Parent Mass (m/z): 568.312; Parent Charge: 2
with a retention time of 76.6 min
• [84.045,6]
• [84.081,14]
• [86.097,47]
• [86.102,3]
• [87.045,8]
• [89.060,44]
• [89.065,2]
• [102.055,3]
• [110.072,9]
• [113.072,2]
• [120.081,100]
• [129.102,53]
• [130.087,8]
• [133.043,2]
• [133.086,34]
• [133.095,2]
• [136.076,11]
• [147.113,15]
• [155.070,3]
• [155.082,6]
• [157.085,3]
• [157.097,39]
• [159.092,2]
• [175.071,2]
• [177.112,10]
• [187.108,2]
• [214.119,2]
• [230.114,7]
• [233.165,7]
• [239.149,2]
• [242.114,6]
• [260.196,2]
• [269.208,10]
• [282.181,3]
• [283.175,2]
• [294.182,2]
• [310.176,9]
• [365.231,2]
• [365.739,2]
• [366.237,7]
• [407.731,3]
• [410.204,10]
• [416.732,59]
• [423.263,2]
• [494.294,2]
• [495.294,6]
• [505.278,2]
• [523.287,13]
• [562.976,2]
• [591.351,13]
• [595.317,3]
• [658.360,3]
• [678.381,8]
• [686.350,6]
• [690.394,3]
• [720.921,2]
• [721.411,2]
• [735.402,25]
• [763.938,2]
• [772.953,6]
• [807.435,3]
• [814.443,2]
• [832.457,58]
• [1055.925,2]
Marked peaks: y1 at 147.113, y2 at 310.176, y3 at 423.263, y4 at 494.294, y5 at 591.351, y6 at 678.381, y7 at 735.402, y8 at 832.457, y8++ at 416.732, b1 at 157.097, y1-NH3 at 130.087, y8-H2O at 814.443, y8-H2O++ at 407.731, a1 at 129.102, PG internal at 155.082, PGS internal at 242.114, PAI internal at 282.181, PGSPA internal at 410.204, PGSPAI internal at 523.287, imm. K-NH3 at 84.081, imm. L/I at 86.097, imm. F at 120.081, imm. Y at 136.076
Call: (carb)-LFPGSPAIYK (high, 99%)
Formula: C55H82N12O14
Monoisotopic mass: 1134.6073 Da
Explained intensity: 69%
Bond coverage: 9 of 9
Observed mass: 1134.609 Da

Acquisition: Organism of origin: Homo sapiens. Experimental condition: strain: U2OS; treatment: untreated; time: 0 h; extract: His10-SUMO-2 conjugate purification (denaturing). Enzyme: trypsin. Acquired with HCD fragmentation.